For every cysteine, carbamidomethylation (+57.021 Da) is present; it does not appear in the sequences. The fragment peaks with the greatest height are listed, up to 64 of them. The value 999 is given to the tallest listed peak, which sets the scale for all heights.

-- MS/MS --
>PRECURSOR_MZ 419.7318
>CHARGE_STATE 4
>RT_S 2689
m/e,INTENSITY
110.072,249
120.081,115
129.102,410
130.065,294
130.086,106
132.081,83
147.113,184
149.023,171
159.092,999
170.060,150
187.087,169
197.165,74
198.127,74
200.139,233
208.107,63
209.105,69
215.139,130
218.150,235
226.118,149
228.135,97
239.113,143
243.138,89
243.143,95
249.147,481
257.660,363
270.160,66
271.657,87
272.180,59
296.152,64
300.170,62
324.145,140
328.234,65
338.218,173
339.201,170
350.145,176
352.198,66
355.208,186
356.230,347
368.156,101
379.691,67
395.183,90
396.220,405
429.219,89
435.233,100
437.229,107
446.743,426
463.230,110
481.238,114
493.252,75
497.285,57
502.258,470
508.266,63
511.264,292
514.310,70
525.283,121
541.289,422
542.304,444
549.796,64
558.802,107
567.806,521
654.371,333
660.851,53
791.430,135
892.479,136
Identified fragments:
147.113  y1 +K
218.150  y2 +A
355.208  y3 +H
541.289  y4 +W
654.371  y5 +I
791.430  y6 +H
396.220  y6^2
892.479  y7 +T
446.743  y7^2
511.264  y8^2 +E
567.806  y9^2 +L
660.851  y10^2 +W
243.143  b2 +KN
356.230  b3 +I
542.304  b4 +W
271.657  b4^2
129.102  y1-H2O
130.086  y1-NH3
200.139  y2-H2O
502.258  y8-H2O^2
558.802  y9-H2O^2
226.118  b2-NH3
338.218  b3-H2O
339.201  b3-NH3
525.283  b4-NH3
328.234  a3
514.310  a4
209.105  internal-HA
228.135  internal-NI
239.113  internal-TH
296.152  internal-WH-CO
300.170  internal-IW
324.145  internal-WH
350.145  internal-ETH-H2O
352.198  internal-THI
368.156  internal-ETH
395.183  internal-WHA
437.229  internal-HIW
481.238  internal-LETH
508.266  internal-IWHA
110.072  immonium H
159.092  immonium W
Sequence: KNIWLETHIWHAK
Certainty: 99%
Mass error: -0.8 ppm | Bonds covered: 11 of 12 | From protein: Ribonucleases P/MRP protein subunit POP1 (POP1, Q99575) | Residues: 198-210 | Organism: Homo sapiens | Neutral mass: 1674.898 Da | Order not fixed by the main ion series: K1-N2

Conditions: Organism(s): Homo sapiens. Enzymatic digestion was performed using trypsin. The fragmentation method was HCD.